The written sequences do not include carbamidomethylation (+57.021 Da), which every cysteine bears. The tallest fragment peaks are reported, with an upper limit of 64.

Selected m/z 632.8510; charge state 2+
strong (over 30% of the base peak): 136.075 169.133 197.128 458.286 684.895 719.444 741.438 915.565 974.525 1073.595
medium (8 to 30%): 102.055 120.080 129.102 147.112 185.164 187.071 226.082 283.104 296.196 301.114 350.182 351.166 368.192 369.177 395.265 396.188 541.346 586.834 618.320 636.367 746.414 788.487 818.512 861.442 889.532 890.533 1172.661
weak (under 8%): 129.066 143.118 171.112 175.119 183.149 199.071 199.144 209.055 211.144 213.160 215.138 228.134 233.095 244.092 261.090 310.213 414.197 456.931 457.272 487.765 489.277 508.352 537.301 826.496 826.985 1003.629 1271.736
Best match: EGYPVGALFALK (confidence 85%)
Molecular formula: C61H93N13O16 | Calculated mass: 1263.6863 Da | Error: +0.9 ppm | Observed mass: 1263.687 Da | Stretches of unproven order: E1-G2, G6-L11
Matched peaks: 102.055 -> a1 | 120.080 -> F immonium | 129.102 -> y1-H2O | 136.075 -> Y immonium | 147.112 -> y1 | 187.071 -> b2 | 228.134 -> int VGA | 458.286 -> y9++ | 719.444 -> y7 | 818.512 -> y8 | 915.565 -> y9
Probable co-eluting peptide: ENGLLPVVVIDKELSNR [z=3] - 175.119 -> y1 | 244.092 -> b2 | 301.114 -> b3 | 414.197 -> b4 | 489.277 -> y4 | 618.320 -> y5 | 746.414 -> y6 | 861.442 -> y7 | 974.525 -> y8 | 1073.595 -> y9 | 1172.661 -> y10 | 1271.736 -> y11

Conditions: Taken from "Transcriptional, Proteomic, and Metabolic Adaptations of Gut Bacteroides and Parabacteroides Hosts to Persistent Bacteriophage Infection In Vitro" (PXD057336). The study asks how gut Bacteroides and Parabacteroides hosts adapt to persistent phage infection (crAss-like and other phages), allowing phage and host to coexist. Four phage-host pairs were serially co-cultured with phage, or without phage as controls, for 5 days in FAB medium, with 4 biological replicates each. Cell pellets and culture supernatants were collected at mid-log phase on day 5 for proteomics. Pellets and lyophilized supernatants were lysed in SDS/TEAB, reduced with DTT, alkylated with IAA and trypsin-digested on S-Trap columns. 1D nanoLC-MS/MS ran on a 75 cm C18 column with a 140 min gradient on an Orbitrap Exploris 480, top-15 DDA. Digestion enzyme: trypsin. Measured on Orbitrap Exploris 480 (HCD).